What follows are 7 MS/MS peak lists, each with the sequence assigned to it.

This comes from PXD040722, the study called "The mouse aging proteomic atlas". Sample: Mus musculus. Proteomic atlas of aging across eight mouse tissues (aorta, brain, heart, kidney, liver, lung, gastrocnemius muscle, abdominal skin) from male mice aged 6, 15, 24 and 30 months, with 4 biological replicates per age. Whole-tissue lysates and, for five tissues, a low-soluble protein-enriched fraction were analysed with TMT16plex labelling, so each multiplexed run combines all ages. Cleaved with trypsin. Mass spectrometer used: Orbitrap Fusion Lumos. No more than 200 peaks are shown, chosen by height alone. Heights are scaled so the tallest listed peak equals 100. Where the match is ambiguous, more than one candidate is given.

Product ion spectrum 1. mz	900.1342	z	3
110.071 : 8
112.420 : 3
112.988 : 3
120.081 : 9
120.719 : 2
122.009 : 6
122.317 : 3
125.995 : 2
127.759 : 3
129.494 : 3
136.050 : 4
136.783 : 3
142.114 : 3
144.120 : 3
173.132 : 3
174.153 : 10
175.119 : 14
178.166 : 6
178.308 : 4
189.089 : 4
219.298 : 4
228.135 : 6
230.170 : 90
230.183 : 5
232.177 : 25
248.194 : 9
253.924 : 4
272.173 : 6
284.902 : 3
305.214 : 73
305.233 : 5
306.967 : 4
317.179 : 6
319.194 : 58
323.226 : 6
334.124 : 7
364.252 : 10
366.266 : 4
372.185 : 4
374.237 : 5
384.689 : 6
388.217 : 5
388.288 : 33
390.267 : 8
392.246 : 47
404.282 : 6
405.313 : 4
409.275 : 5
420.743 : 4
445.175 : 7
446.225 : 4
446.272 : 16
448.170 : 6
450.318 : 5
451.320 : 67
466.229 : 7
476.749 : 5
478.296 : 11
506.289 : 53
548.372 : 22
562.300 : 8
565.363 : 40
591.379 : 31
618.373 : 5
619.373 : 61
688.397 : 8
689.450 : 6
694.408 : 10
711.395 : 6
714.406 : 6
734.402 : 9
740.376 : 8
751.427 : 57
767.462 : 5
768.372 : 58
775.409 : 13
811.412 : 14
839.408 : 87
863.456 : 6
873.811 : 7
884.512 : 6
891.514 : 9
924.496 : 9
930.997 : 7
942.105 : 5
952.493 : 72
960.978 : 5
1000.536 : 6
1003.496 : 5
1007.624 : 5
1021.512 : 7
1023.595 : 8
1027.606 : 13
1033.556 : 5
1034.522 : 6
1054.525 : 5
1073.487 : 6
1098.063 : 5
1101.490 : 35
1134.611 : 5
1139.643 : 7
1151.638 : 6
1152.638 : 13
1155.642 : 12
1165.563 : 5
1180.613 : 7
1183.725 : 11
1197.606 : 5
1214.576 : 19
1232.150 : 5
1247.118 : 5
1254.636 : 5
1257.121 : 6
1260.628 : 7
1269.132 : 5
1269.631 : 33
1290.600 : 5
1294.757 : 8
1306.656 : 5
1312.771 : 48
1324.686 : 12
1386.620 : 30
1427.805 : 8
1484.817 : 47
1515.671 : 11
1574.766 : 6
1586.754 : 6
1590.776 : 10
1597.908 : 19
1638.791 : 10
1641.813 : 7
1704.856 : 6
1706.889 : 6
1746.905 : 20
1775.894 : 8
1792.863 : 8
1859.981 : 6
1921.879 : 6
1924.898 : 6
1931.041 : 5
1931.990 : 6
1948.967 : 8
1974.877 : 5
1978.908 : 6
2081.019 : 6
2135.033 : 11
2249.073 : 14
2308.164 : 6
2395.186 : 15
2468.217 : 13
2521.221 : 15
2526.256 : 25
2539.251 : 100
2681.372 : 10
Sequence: [+304.2071]-SNLC[+45.9877]ALC[+45.9877]IGDEK[+304.2071]GENK[+304.2071]
Estimated probability: 90%
Organism: Mus musculus
Precursor neutral mass: 2697.381 Da
Peaks accounted for: 839.408 b5+, 305.214 intact tag, 952.493 b6+, 451.320 y1+, 619.373 b3+, 768.372 b4+, 751.427 y4+, 506.289 b2+, 1312.771 y6+, 392.246 b1+, 1484.817 y8+, 565.363 y2+, 1101.490 b7+, 591.379 a3+, 1386.620 b10+, 1746.905 y10+, 1597.908 y9+, 1214.576 b8+, 811.412 a5+, 1183.725 y5+, 478.296 a2+, 1515.671 b11+, 364.252 a1+, 694.408 y3+, 924.496 a6+, 734.402 y4-NH3+, 740.376 a4+, 1427.805 y7+, 1294.757 y6-H2O+, 334.124 LC[+45.9877]A internal, 1859.981 y11+, 714.406 y7++, 448.170 NLC[+45.9877]A internal, 1073.487 a7+, 228.135 NL internal

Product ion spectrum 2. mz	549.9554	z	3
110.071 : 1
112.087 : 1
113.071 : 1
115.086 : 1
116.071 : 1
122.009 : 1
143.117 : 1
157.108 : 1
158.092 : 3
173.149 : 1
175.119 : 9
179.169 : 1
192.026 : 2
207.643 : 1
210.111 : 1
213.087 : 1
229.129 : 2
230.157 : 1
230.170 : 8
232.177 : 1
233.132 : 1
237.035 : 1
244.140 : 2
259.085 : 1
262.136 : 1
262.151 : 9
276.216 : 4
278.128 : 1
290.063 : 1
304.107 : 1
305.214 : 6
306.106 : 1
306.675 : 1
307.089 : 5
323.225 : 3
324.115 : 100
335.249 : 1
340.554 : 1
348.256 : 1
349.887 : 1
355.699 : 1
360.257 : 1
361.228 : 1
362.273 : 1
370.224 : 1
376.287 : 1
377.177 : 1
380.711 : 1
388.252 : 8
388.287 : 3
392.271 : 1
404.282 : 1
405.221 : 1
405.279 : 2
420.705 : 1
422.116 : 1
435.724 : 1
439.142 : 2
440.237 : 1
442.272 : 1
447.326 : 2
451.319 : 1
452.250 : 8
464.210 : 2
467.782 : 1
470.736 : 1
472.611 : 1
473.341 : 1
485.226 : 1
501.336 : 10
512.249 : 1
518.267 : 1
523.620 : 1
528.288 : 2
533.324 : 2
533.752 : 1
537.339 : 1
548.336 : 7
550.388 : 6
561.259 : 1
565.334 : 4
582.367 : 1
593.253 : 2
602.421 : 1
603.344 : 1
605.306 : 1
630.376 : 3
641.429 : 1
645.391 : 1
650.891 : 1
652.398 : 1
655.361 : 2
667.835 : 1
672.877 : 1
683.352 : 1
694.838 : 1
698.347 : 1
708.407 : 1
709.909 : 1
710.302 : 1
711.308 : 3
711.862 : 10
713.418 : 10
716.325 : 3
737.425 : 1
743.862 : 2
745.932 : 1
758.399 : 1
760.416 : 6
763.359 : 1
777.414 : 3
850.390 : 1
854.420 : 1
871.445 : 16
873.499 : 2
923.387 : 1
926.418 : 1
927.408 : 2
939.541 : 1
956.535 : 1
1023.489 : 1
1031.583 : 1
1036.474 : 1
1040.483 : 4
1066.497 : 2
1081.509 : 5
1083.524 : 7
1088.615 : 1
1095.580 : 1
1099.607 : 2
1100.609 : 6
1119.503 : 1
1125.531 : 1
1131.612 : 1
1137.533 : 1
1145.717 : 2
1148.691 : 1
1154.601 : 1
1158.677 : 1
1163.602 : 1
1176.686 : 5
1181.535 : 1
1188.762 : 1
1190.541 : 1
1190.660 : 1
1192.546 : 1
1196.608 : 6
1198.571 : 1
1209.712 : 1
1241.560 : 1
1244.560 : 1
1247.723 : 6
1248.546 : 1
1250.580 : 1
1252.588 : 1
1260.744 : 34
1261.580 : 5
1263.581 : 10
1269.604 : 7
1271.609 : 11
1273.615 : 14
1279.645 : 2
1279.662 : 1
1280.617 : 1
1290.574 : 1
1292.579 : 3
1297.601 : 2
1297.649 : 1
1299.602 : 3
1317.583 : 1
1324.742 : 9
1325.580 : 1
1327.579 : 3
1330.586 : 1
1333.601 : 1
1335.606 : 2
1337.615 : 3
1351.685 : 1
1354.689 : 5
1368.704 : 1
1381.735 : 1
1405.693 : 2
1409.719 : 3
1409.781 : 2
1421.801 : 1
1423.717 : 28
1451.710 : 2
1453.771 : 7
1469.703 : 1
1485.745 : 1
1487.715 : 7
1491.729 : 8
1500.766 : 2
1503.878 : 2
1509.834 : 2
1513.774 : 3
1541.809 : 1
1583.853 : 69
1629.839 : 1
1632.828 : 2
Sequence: [+304.2071]-M[+15.9949]LPDK[+304.2071]DC[+45.9877]R
Estimated probability: 90%
Organism: Mus musculus
Precursor neutral mass: 1646.844 Da
Peaks accounted for: 324.115 y2+, 1260.744 b6-CH4SO+, 871.445 y4+, 713.418 b4-CH4SO+, 501.336 b2-CH4SO+, 175.119 y1+, 1324.742 b6+, 452.250 b1+, 1083.524 y6+, 1196.608 y7+, 760.416 PDK[+304.2071]D internal, 305.214 intact tag, 307.089 y2-NH3+, 565.334 b2+, 158.092 y1-NH3+, 777.414 b4+, 1145.717 b5-CH4SO+, 1066.497 y6-NH3+, 439.142 y3+, 537.339 a2+, 112.087 immonium R-NH3, 422.116 y3-NH3+, 533.752 y6-NH3++, 645.391 PDK[+304.2071] internal, 485.226 y5-NH3++, 157.108 y1-H2O+, 1209.712 b5+, 854.420 y4-NH3+, 306.106 y2-H2O+

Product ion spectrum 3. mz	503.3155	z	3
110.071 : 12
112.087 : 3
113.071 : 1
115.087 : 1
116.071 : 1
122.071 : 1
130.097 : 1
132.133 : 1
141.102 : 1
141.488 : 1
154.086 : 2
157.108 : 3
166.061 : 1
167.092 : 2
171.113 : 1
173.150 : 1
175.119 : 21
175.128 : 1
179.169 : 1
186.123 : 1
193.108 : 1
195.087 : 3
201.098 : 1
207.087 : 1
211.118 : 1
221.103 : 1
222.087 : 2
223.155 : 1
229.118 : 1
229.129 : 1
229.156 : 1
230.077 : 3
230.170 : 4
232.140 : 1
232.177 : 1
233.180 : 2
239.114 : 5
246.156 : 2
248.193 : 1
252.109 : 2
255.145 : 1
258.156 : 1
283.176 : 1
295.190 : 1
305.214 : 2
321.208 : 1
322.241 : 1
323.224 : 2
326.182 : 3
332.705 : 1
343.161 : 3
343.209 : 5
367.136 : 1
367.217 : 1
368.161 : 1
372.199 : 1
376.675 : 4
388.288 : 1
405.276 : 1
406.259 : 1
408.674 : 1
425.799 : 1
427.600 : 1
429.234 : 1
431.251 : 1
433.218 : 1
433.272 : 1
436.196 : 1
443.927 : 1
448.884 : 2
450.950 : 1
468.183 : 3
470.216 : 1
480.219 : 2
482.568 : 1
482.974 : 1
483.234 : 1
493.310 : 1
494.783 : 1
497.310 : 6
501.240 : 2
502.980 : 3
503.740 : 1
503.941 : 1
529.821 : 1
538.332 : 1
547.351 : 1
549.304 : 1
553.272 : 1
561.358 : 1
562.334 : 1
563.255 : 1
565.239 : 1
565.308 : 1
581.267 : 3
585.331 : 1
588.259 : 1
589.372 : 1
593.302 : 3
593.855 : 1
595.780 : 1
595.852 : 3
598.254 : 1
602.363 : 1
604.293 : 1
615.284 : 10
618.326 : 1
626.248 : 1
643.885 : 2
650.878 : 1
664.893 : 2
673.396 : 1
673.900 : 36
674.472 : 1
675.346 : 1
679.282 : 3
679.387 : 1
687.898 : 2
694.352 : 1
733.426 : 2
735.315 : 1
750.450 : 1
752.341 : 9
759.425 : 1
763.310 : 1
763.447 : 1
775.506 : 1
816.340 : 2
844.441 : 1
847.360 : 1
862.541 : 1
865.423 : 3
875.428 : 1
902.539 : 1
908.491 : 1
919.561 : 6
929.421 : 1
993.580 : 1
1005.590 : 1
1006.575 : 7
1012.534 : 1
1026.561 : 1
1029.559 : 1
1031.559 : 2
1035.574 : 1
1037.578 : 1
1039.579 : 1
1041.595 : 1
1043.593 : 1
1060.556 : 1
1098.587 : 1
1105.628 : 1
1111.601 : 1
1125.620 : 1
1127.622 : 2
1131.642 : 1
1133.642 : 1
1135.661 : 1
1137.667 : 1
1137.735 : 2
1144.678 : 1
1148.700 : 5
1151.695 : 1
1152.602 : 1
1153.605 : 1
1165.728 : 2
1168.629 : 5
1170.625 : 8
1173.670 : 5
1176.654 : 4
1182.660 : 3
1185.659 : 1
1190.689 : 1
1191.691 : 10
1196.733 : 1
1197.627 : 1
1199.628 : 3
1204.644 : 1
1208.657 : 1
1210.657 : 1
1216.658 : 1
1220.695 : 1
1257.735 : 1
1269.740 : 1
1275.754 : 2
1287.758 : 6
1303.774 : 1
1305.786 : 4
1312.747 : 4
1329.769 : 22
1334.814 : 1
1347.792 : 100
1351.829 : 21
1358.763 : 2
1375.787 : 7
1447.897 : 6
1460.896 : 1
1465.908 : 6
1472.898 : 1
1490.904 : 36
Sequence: [TMTpro]-QRGSK[TMTpro]PAR
Estimated probability: 90%
Modified residues: a TMTpro tag on the N-terminus and a TMTpro tag on K5
Elemental formula: C52[13C]14H116N18[15N]4O17
Monoisotopic mass: 1506.9240 Da
Error: +0.5 ppm
Organism: Mus musculus
Precursor neutral mass: 1506.925 Da
Peaks accounted for: 175.119 y1+, 497.310 precursor-H2O+++, 919.561 y6+, 343.209 y3+, 1148.700 b5-NH3+, 112.087 immonium R-NH3, 157.108 y1-H2O+, 326.182 y3-NH3+, 246.156 y2+, 1137.735 a5+, 733.426 b4+, 305.214 intact tag, 1165.728 b5+, 295.190 b2++, 433.272 b1+, 538.332 y7++, 862.541 y5+, 589.372 b2+, 529.821 y7-NH3++, 367.217 b4++, 405.276 a1+, 775.506 y4+, 132.133 tag reporter, 902.539 y6-NH3+, 229.129 y2-NH3+

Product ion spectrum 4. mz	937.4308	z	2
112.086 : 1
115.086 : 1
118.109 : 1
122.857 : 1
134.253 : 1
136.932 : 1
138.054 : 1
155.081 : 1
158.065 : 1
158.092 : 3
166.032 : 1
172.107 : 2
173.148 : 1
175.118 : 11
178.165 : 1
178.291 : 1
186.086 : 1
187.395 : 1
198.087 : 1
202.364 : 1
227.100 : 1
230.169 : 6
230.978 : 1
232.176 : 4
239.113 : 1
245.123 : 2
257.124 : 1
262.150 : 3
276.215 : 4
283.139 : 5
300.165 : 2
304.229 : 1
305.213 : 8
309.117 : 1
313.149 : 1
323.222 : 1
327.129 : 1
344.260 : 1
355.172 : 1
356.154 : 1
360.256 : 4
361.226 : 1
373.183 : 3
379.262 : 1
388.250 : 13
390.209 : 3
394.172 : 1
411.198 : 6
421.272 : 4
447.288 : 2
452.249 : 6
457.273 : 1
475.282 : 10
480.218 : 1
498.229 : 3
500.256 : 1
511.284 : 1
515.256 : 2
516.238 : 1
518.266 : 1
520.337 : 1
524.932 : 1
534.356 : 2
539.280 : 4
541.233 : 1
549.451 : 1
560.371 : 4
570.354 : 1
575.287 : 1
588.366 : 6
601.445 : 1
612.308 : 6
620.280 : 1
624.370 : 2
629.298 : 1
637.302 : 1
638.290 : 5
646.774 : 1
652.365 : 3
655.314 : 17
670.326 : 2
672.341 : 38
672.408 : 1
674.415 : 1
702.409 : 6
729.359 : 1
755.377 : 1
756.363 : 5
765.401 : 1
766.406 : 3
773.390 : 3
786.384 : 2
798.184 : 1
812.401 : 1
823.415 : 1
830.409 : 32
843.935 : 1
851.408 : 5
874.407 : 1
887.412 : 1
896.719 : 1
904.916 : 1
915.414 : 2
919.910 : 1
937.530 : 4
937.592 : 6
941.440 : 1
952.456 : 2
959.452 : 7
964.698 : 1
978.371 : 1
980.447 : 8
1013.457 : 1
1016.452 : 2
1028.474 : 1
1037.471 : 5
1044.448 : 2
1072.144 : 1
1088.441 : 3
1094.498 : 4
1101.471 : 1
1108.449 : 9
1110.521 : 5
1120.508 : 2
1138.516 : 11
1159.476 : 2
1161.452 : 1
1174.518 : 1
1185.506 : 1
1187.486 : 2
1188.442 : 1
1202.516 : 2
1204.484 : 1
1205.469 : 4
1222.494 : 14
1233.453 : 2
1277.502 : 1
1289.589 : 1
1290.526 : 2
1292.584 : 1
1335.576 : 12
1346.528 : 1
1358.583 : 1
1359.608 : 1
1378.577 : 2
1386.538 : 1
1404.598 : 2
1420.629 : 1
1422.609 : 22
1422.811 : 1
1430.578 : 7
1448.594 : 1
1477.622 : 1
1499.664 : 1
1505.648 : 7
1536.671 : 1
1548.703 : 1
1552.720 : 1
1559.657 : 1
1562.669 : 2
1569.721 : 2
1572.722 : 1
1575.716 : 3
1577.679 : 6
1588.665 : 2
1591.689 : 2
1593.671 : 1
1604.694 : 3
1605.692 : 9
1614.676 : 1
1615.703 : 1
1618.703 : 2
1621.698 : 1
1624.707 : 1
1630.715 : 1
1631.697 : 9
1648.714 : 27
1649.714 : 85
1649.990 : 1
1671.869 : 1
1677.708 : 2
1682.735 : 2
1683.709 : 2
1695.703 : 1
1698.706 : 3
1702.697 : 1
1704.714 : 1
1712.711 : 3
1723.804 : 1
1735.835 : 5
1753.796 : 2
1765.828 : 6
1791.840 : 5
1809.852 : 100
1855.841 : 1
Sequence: [+304.2071]-M[+15.9949]SINC[+45.9877]EGTPGQQSR
Estimated probability: 90%
Organism: Mus musculus
Precursor neutral mass: 1872.847 Da
Peaks accounted for: 672.341 y6+, 830.409 y8+, 1422.609 y13+, 655.314 y6-NH3+, 1222.494 y11+, 1335.576 y12+, 1138.516 b8-CH4SO+, 175.118 y1+, 475.282 b2-CH4SO+, 1108.449 y10+, 305.213 intact tag, 980.447 b6-CH4SO+, 959.452 y9+, 411.198 PGQQ internal, 702.409 b4-CH4SO+, 588.366 b3-CH4SO+, 452.249 b1+, 283.139 PGQ internal, 1037.471 b7-CH4SO+, 756.363 y7-NH3+, 851.408 b5-CH4SO+, 539.280 b2+, 1205.469 y11-NH3+, 773.390 y7+, 373.183 y3-NH3+, 766.406 b4+, 390.209 y3+, 498.229 PGQQS internal, 262.150 y2+, 652.365 b3+, 158.092 y1-NH3+, 1202.516 b8+, 1044.448 b6+, 245.123 y2-NH3+, 624.370 a3+, 1016.452 a6+, 1404.598 y13-H2O+, 518.266 y4+, 1174.518 a8+, 1292.584 b10-CH4SO+, 575.287 y5+, 112.086 immonium R-NH3, 1204.484 y11-H2O+, 755.377 y7-H2O+, 941.440 y9-H2O+, 511.284 a2+, 313.149 GTPG internal, 1548.703 b12-CH4SO+, 500.256 y4-H2O+, 1101.471 b7+, 812.401 y8-H2O+

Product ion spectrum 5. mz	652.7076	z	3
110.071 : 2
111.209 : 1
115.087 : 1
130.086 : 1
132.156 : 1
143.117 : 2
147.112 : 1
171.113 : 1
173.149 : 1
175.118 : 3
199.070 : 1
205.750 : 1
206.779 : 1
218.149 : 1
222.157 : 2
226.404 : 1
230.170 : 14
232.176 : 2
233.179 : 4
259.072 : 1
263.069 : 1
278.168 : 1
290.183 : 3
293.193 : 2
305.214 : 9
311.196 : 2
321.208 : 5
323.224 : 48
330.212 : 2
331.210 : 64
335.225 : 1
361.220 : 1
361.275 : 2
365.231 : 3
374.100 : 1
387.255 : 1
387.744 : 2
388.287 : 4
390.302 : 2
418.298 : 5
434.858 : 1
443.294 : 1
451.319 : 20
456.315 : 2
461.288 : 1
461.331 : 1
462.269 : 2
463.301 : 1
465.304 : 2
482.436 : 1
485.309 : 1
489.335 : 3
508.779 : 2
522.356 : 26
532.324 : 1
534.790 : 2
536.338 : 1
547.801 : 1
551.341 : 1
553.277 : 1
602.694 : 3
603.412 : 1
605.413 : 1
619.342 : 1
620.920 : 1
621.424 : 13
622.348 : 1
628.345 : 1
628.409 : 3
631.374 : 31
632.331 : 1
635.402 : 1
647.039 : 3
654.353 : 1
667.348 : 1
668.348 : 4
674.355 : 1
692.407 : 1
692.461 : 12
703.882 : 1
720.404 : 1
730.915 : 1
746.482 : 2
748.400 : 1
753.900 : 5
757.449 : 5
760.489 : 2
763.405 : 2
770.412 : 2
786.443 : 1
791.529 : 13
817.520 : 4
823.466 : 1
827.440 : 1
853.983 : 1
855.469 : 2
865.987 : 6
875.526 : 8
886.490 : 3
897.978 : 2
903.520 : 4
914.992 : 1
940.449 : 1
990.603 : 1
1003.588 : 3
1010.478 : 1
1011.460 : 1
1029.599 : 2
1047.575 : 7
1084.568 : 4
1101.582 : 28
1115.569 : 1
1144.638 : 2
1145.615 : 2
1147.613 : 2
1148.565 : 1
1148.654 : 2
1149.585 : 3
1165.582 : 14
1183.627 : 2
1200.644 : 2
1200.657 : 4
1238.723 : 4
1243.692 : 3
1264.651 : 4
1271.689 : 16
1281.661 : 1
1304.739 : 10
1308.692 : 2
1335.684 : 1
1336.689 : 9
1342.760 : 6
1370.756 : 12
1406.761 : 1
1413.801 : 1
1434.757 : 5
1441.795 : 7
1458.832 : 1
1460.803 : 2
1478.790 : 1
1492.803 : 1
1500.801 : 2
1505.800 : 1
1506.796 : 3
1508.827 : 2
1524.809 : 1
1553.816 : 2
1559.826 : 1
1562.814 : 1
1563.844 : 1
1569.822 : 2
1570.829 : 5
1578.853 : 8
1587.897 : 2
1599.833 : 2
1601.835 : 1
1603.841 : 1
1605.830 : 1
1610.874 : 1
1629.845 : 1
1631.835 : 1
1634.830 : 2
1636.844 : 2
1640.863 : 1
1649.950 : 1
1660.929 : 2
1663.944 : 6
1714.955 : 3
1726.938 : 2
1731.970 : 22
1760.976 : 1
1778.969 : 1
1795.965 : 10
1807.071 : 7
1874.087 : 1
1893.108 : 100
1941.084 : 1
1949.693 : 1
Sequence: [TMTpro]-LAREEM[Oxidation]DVAVAK[TMTpro]
Estimated probability: 99%
Modified residues: a TMTpro tag on the N-terminus, oxidation on M6 and a TMTpro tag on K12
Elemental formula: C72[13C]14H148N18[15N]4O26S
Monoisotopic mass: 1955.1007 Da
Error: +0.1 ppm
Organism: Mus musculus
Precursor neutral mass: 1955.101 Da
Peaks accounted for: 323.224 b3++, 631.374 precursor-CH4SO+++, 1101.582 b7-CH4SO+, 522.356 y2+, 451.319 y1+, 1271.689 b9-CH4SO+, 1165.582 b7+, 791.529 y5+, 621.424 y3+, 692.461 y4+, 1370.756 b10-CH4SO+, 305.214 intact tag, 875.526 a5+, 1441.795 b11-CH4SO+, 418.298 b1+, 1434.757 b10+, 757.449 b4-NH3+, 1200.657 b8-CH4SO+, 1264.651 b8+, 903.520 b5+, 668.348 b9++, 628.409 b3-NH3+, 489.335 b2+, 886.490 b5-NH3+, 387.744 b4++, 390.302 a1+, 1335.684 b9+, 1148.565 b7-NH3+, 603.412 y3-H2O+, 1505.800 b11+, 1406.761 a10+

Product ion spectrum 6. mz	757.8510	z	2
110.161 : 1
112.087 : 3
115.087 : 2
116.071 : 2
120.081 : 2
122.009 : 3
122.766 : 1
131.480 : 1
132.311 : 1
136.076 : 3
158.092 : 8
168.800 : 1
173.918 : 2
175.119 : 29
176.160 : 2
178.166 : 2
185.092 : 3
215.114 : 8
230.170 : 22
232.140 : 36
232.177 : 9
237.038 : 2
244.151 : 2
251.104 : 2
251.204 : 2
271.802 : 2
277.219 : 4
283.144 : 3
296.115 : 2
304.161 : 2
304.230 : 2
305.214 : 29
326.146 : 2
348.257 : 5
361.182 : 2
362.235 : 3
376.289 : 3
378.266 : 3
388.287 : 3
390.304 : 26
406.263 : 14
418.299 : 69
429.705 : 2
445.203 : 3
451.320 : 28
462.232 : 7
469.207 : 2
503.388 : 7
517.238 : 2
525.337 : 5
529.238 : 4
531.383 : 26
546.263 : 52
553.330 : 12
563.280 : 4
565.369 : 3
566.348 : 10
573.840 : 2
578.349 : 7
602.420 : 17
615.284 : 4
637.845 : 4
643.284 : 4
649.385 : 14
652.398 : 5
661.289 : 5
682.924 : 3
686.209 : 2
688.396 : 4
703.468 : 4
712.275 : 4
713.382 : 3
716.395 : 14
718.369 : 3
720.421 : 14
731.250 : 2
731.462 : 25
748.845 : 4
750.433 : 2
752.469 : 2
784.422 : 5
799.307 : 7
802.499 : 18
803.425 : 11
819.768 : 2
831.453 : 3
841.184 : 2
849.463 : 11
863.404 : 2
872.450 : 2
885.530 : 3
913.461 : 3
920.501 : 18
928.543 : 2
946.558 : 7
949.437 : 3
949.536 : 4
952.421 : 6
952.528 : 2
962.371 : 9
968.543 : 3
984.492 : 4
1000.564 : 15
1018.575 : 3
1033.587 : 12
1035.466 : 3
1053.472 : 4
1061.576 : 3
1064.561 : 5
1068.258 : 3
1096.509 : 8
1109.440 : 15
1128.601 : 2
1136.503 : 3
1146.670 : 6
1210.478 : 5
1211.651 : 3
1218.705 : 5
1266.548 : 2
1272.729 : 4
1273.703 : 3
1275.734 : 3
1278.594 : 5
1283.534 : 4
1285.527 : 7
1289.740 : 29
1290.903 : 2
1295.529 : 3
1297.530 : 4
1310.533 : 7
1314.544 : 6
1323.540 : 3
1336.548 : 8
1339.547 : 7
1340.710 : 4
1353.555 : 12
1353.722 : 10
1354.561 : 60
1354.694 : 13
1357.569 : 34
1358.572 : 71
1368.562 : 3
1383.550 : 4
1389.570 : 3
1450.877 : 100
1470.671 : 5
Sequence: [+304.2071]-TFYSC[+45.9877]TTEGR
Estimated probability: 90%
Organism: Mus musculus
Precursor neutral mass: 1513.687 Da
Peaks accounted for: 232.140 y2+, 175.119 y1+, 305.214 intact tag, 1109.440 y9+, 716.395 b3+, 406.263 b1+, 553.330 b2+, 803.425 b4+, 962.371 y8+, 158.092 y1-NH3+, 215.114 y2-NH3+, 462.232 y4+, 799.307 y7+, 952.421 b5+, 525.337 a2+, 1053.472 b6+, 563.280 y5+, 748.845 precursor-H2O++, 712.275 y6+, 688.396 a3+, 378.266 a1+, 1035.466 b6-H2O+, 136.076 immonium Y, 112.087 immonium R-NH3, 1136.503 b7-H2O+, 445.203 y4-NH3+, 361.182 y3+, 120.081 immonium F

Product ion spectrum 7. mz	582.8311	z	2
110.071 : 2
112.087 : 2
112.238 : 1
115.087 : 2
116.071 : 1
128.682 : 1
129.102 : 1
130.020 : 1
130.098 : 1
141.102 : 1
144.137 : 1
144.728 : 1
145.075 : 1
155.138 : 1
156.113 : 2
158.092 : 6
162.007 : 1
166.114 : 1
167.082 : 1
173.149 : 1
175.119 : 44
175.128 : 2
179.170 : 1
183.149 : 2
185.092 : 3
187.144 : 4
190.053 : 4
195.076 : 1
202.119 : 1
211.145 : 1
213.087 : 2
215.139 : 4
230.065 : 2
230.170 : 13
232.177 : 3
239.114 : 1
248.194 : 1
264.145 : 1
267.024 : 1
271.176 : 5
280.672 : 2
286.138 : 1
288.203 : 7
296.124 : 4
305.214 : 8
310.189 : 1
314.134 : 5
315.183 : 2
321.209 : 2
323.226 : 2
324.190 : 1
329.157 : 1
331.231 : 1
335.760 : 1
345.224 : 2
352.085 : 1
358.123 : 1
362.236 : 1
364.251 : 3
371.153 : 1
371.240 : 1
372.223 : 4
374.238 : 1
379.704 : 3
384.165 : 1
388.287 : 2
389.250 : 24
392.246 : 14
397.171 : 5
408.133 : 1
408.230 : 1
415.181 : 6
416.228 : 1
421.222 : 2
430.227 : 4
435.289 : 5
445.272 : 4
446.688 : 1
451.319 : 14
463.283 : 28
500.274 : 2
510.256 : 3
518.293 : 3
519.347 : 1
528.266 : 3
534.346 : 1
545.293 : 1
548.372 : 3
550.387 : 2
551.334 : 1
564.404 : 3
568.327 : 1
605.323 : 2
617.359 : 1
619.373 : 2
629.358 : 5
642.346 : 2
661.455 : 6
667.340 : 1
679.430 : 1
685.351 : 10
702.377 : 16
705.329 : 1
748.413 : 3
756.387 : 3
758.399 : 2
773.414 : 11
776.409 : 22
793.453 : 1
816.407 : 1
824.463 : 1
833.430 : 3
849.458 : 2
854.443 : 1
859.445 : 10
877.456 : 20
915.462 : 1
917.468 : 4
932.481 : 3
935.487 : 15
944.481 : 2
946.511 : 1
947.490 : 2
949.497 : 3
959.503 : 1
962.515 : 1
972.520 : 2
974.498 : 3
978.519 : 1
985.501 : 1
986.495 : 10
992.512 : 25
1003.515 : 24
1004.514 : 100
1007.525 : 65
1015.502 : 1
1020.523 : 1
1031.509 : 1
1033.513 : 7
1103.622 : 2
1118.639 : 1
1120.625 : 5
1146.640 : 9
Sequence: [TMTpro]-SAPSETLR
Estimated probability: 99%
Modified residues: a TMTpro tag on the N-terminus
Elemental formula: C43[13C]7H86N12[15N]2O17
Monoisotopic mass: 1163.6471 Da
Error: +0.5 ppm
Organism: Mus musculus
Precursor neutral mass: 1163.648 Da
Peaks accounted for: 175.119 y1+, 463.283 b2+, 389.250 y3+, 776.409 b5+, 877.456 b6+, 702.377 y6+, 392.246 b1+, 773.414 y7+, 685.351 y6-NH3+, 859.445 b6-H2O+, 305.214 intact tag, 288.203 y2+, 158.092 y1-NH3+, 415.181 PSET internal, 271.176 y2-NH3+, 314.134 PSE internal, 629.358 b4-H2O+, 435.289 a2+, 372.223 y3-NH3+, 445.272 b2-H2O+, 296.124 PSE-H2O internal, 364.251 a1+, 748.413 a5+, 528.266 PSETL internal, 518.293 y4+, 756.387 y7-NH3+, 849.458 a6+, 605.323 y5+, 112.087 immonium R-NH3, 758.399 b5-H2O+, 371.240 y3-H2O+